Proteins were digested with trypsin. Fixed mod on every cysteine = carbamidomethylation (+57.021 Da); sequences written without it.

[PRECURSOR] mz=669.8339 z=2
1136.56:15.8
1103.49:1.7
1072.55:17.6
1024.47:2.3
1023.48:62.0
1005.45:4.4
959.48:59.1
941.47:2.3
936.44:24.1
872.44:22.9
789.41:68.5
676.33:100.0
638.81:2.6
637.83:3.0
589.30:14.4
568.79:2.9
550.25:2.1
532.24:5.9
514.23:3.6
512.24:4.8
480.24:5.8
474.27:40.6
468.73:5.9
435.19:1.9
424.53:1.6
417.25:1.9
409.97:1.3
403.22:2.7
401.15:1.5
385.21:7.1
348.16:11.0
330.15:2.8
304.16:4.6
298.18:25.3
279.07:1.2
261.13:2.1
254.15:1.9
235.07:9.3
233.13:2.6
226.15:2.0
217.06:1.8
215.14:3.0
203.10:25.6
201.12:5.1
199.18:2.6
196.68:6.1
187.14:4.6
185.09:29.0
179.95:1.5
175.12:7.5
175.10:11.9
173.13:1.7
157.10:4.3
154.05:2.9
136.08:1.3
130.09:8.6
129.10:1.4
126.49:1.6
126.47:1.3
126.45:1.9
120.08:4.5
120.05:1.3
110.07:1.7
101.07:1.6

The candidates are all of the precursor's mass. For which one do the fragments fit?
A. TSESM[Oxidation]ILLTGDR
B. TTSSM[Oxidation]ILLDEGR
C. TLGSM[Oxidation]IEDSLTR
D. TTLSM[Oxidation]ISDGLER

D. b and y ions matched in the spectrum: 1 for A, 5 for B, 2 for C and 16 for D.

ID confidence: 0.99
Labelled peaks: 173.13 internal LS-CO | 175.10 a2 | 175.12 y1 | 185.09 b2-H2O | 187.14 internal TL-CO | 201.12 internal LS | 203.10 b2 | 215.14 internal TL | 217.06 internal SM[Oxidation]-H2O | 233.13 internal M[Oxidation]I-CO | 235.07 internal SM[Oxidation] | 261.13 internal M[Oxidation]I | 298.18 b3-H2O | 304.16 y2 | 348.16 internal LSM[Oxidation] | 385.21 b4-H2O | 403.22 b4 | 417.25 y3 | 468.73 y8 2+ | 474.27 y4 | 480.24 y9-CH4SO 2+ | 512.24 y9 2+ | 532.24 b5-H2O | 550.25 b5 | 568.79 y10 2+ | 589.30 y5 | 637.83 parent-CH4SO 2+ | 676.33 y6 | 789.41 y7 | 872.44 y8-CH4SO | 936.44 y8 | 959.48 y9-CH4SO | 1023.48 y9 | 1136.56 y10